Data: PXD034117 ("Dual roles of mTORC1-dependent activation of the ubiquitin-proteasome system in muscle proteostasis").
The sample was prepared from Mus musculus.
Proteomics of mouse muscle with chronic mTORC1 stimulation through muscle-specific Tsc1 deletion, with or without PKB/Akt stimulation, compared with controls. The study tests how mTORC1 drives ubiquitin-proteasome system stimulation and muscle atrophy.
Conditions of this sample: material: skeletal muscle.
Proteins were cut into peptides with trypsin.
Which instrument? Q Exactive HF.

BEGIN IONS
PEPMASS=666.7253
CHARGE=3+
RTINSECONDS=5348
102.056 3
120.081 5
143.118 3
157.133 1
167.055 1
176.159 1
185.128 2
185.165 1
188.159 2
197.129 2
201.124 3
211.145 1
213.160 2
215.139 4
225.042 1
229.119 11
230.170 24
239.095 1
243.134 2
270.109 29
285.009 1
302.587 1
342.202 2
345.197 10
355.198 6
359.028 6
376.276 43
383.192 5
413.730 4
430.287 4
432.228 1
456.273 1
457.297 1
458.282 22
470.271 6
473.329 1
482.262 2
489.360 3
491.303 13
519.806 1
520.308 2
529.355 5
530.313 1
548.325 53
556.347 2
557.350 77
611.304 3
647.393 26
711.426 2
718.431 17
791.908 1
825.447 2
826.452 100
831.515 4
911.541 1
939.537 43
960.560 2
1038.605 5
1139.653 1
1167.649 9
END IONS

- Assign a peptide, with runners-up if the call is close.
  (+229.16)-DIVPGDIVEIAVGDK(+229.16) - very high, 99%

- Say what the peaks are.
  * 102.056 = imm E
* 157.133 = internal IA-CO
* 185.128 = internal IA
* 185.165 = internal IV-CO
* 197.129 = internal VP
* 201.124 = internal DI-CO
* 213.160 = internal IV
* 215.139 = internal EI-CO
* 229.119 = internal DI
* 230.170 = whole tag
* 243.134 = internal EI
* 270.109 = internal PGD
* 342.202 = internal IVE
* 345.197 = b1
* 376.276 = y1
* 383.192 = internal PGDI
* 430.287 = a2
* 458.282 = b2
* 482.262 = internal PGDIV
* 491.303 = y2
* 529.355 = a3
* 530.313 = y8^2+
* 548.325 = y3
* 557.350 = b3
* 611.304 = internal PGDIVE
* 647.393 = y4
* 711.426 = b5
* 718.431 = y5
* 826.452 = b6
* 831.515 = y6
* 911.541 = a7
* 939.537 = b7
* 960.560 = y7
* 1038.605 = b8
* 1139.653 = a9
* 1167.649 = b9

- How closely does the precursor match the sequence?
  The calculated value is m/z 666.7223, and the resulting error is +4.5 ppm.

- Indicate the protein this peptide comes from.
  Sarcoplasmic/endoplasmic reticulum calcium ATPase 2 (Atp2a2, O55143), residues 144 to 158.

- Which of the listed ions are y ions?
  y1, y2, y3, y4, y5, y6, y7 and y8.

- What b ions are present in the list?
  b1, b2, b3, b5, b6, b7, b8 and b9.